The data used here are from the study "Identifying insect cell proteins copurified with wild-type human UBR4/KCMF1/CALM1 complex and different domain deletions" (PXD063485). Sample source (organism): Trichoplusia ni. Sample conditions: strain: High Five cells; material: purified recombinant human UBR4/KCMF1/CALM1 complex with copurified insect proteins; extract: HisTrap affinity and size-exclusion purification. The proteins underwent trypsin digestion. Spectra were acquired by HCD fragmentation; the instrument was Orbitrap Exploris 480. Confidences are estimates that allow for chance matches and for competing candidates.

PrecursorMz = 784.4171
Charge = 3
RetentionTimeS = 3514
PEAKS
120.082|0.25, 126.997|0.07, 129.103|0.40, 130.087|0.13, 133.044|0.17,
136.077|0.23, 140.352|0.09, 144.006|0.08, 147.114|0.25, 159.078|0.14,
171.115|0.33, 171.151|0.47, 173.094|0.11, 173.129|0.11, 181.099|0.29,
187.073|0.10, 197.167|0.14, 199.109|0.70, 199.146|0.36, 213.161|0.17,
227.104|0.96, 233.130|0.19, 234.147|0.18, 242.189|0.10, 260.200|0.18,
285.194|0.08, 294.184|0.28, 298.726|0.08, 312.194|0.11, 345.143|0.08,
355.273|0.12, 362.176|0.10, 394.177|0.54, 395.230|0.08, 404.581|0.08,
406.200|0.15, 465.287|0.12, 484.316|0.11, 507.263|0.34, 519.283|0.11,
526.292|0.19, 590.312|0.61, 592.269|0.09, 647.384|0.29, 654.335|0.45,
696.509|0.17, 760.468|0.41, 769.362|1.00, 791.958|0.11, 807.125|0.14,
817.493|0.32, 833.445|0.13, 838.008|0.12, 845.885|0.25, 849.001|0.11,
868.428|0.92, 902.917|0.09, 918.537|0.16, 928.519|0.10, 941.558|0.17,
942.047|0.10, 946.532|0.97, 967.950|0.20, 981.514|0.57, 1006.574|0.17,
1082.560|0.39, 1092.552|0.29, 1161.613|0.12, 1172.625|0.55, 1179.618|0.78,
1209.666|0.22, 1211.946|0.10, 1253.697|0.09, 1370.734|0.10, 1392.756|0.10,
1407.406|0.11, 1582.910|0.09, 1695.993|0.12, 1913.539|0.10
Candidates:
* KIIEYIGEPEPTLVDFIC(cam)SK	good
Mods: carbamidomethylation on C18; Molecular formula: C108H171N23O33S; Theoretical neutral mass: 2350.2130 Da; Precursor mass error: +7.0 ppm; Matched intensity: 72%; Cleavages seen: 17 of 19; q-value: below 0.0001; Protein match: RNA-binding protein 25 (LOC113506776, A0A7E5WX46); Neutral mass: 2350.229 Da
Assignments:
120.082 → immonium F
129.103 → y_1-H2O
130.087 → y_1-NH3
133.044 → immonium C(cam)
136.077 → immonium Y
147.114 → y_1
159.078 → internal GE-CO
171.115 → internal IG
181.099 → internal PT-H2O
187.073 → internal GE
199.109 → internal PT
213.161 → internal LV
227.104 → internal EP
234.147 → y_2
242.189 → b_2
294.184 → internal PTL-H2O
312.194 → internal PTL
355.273 → b_3
362.176 → internal VDF
394.177 → y_3
406.200 → internal IEY
484.316 → b_4
507.263 → y_4
519.283 → internal IIEY
526.292 → internal PTLVD
590.312 → y_10++
647.384 → b_5
654.335 → y_5
760.468 → b_6
769.362 → y_6
817.493 → b_7
868.428 → y_7
918.537 → a_8
928.519 → b_8-H2O
946.532 → b_8
981.514 → y_8
1082.560 → y_9
1161.613 → y_10-H2O
1172.625 → b_10
1179.618 → y_10
1370.734 → b_12